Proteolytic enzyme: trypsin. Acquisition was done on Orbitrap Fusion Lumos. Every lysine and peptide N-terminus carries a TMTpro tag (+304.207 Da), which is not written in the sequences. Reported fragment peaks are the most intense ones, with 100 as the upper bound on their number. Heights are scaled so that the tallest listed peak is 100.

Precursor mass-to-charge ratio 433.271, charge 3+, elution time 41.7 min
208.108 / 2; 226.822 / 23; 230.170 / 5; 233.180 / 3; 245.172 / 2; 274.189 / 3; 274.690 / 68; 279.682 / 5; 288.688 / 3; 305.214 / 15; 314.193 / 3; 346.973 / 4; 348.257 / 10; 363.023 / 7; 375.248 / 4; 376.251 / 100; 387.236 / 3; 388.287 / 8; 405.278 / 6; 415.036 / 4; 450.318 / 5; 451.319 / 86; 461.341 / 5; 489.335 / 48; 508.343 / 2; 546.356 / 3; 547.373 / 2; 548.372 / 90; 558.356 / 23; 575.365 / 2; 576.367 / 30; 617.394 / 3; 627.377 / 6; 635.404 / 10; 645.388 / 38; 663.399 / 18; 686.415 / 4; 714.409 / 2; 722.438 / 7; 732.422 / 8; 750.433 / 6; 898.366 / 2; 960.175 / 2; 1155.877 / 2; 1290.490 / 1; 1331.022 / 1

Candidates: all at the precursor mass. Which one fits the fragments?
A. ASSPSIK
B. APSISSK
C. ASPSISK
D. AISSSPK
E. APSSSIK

Candidate D, AISSSPK.

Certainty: 99%
Matched peaks: [(274.690, "y2++"), (305.214, "cleaved tag"), (348.257, "a1"), (376.251, "b1"), (451.319, "y1"), (461.341, "a2"), (489.335, "b2"), (548.372, "y2"), (558.356, "b3-H2O"), (576.367, "b3"), (617.394, "y3-H2O"), (635.404, "y3"), (645.388, "b4-H2O"), (663.399, "b4"), (722.438, "y4"), (732.422, "b5-H2O"), (750.433, "b5")]